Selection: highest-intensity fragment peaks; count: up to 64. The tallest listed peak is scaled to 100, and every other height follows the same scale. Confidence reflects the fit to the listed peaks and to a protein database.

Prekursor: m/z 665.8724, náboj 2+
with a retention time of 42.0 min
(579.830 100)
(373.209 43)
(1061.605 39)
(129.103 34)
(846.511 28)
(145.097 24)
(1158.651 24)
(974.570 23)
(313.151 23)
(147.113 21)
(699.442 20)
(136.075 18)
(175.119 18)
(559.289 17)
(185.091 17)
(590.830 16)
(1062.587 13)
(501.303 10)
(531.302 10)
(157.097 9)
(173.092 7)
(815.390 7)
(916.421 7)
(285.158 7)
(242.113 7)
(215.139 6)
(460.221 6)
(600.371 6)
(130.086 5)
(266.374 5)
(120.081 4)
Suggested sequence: ATPSGAFVVKPEK, probability 99%
Modifications: none
Chemical formula: C61H99N15O18
Calculated monoisotopic mass: 1329.7293 Da
Error: +0.7 ppm
Matched intensity: 83%
Backbone bonds with an ion: 9 of 12
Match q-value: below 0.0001
Residues whose order the peaks leave open: A1-T2, G5-A6, P11-E12
Identified fragments: 120.08 (imm F); 129.10 (y1-18); 130.09 (y1-17); 145.10 (a2); 147.11 (y1); 157.10 (PS-28 internal); 173.09 (b2); 185.09 (PS internal); 242.11 (PSG internal); 313.15 (PSGA internal); 373.21 (y3); 460.22 (PSGAF internal); 501.30 (y4); 531.30 (y10(2+)); 559.29 (PSGAFV internal); 579.83 (y11(2+)); 600.37 (y5); 699.44 (y6); 846.51 (y7); 974.57 (y9); 1061.61 (y10); 1158.65 (y11)

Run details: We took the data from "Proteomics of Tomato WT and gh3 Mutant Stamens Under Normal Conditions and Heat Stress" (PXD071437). The sample under study is from Solanum lycopersicum. The sample: strain: Micro-Tom; material: stamens from 10 mm floral buds. Protease used: trypsin. The instrument in this experiment was Q Exactive.